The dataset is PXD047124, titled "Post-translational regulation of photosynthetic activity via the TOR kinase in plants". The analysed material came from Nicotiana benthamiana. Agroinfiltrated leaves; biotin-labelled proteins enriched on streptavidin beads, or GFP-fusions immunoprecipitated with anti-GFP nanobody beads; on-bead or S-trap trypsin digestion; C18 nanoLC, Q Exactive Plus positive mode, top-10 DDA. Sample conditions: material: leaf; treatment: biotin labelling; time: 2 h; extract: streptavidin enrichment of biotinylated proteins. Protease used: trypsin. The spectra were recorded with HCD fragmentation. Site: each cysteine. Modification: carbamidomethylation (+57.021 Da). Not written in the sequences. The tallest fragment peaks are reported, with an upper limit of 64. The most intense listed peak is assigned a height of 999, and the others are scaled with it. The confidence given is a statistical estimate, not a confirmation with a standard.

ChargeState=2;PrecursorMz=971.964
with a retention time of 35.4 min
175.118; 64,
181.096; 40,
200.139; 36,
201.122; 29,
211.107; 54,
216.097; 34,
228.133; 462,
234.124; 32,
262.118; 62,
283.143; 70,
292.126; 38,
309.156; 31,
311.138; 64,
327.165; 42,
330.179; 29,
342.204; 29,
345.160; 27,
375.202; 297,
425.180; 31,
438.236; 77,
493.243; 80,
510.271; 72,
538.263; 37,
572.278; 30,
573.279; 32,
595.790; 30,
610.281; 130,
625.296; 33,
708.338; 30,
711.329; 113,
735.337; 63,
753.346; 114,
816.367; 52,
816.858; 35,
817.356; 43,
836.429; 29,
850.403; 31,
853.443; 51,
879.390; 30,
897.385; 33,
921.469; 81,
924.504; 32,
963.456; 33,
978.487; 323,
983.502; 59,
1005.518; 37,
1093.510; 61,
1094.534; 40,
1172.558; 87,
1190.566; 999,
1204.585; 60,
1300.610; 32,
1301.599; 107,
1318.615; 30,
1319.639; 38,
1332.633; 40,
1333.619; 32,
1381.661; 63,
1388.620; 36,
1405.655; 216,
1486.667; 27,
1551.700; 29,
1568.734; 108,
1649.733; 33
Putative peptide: LNFYSQPDGPLTGDGSFK
Match confidence: 99%
Elemental formula: C88H127N21O29
Monoisotopic mass: 1941.9109 Da
Explained intensity: 78%
Backbone bonds with an ion: 12 of 17
Observed mass: 1941.913 Da
Order not shown by the fragments: L1-N2, P10-L11, G13-D14, G15-S16, F17-K18
Peaks accounted for: 200.139 a2 | 211.107 b2-NH3 | 216.097 int(SQ) | 228.133 b2 | 234.124 int(NF-CO) | 262.118 int(NF) | 283.143 int(FY-CO) | 292.126 int(GSF) | 311.138 int(FY) | 375.202 b3 | 425.180 int(NFY) | 438.236 y4 | 510.271 a4 | 538.263 b4 | 595.790 y12++ | 610.281 y6 | 625.296 b5 | 711.329 y7 | 735.337 b6-H2O | 753.346 b6 | 850.403 b7 | 921.469 y9 | 963.456 precursor-NH3++ | 978.487 y10 | 1093.510 y11 | 1172.558 y12-H2O | 1190.566 y12 | 1300.610 y13-H2O | 1301.599 y13-NH3 | 1318.615 y13 | 1388.620 y14-NH3 | 1405.655 y14 | 1551.700 y15-NH3 | 1568.734 y15 | 1649.733 b16